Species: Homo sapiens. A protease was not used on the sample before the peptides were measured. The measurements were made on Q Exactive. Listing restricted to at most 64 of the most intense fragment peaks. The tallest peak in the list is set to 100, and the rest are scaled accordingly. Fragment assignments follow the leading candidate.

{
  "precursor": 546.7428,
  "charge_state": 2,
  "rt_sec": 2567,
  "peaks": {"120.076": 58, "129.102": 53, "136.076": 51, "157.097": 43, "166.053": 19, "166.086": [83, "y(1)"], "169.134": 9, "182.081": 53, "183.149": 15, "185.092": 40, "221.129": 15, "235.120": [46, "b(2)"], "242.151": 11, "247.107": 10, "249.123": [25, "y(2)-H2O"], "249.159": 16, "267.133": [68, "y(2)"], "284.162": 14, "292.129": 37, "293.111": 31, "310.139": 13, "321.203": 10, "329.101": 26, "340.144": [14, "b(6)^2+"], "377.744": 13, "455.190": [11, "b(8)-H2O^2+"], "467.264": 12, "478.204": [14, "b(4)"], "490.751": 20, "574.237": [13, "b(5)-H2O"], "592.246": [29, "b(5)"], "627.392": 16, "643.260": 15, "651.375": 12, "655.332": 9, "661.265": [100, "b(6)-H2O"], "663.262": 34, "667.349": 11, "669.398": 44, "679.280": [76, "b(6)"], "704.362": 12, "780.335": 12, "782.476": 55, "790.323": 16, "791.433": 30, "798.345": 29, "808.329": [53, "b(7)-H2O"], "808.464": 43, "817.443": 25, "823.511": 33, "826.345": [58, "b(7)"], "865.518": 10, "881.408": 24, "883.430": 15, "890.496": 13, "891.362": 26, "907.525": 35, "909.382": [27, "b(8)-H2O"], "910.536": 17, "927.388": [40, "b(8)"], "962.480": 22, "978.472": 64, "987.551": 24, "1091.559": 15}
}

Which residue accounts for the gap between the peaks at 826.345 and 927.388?
It works out to 101.043, which fits threonine (T) (residue mass 101.048).

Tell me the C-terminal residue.
F, phenylalanine.

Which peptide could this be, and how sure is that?
HPDQNSFTF
Estimated confidence: firm, 99%
Apparently also in the isolation window: SPVSKGILQY (2+, m/z 546.31): y(1) 182.08, b(2) 185.09, b(3) 284.16, y(2) 310.14, b(8) 782.48, y(8) 907.53, b(9) 910.54